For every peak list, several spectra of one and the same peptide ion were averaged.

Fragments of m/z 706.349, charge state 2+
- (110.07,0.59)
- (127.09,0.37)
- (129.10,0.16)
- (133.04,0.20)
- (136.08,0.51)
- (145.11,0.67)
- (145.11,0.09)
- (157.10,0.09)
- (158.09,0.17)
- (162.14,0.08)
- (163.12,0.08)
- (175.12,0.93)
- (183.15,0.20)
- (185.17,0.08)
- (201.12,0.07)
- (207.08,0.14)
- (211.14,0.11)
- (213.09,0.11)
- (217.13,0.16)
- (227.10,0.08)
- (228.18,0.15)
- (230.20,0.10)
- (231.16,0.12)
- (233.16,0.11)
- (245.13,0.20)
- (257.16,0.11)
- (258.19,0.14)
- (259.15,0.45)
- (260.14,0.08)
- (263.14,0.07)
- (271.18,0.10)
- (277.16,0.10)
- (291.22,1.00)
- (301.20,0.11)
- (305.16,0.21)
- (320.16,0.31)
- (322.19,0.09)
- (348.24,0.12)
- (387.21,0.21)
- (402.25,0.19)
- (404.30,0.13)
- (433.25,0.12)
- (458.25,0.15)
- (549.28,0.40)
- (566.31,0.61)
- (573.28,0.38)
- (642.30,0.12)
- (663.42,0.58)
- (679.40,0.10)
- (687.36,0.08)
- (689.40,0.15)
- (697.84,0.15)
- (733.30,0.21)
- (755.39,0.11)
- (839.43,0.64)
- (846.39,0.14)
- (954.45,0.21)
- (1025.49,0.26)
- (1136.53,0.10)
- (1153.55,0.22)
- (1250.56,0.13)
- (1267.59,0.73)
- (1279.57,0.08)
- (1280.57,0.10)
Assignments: 175.12 (y1), 322.19 (y2), 566.31 (y4), 679.40 (y5), 839.43 (y6), 954.45 (y7), 1025.49 (y8), 1153.55 (y9), 259.15 (b1), 387.21 (b2), 458.25 (b3), 573.28 (b4), 733.30 (b5), 846.39 (b6), 158.09 (y1-NH3), 305.16 (y2-NH3), 549.28 (y4-NH3), 1136.53 (y9-NH3), 231.16 (a1), 697.84 (precursor-NH3²⁺), 133.04 (imm C(cam)), 145.11 (tag ion)
Leading candidate: (+144.10)-NQADC(+57.02)IPFFR (very high, 99%)
Theoretical neutral mass: 1410.6836 Da
Share of listed intensity explained: 45%
Backbone bonds with an ion: 8 of 9
Stretches of unproven order: P7-F8

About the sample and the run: Organism(s): Plasmodium falciparum. Fragmented using HCD.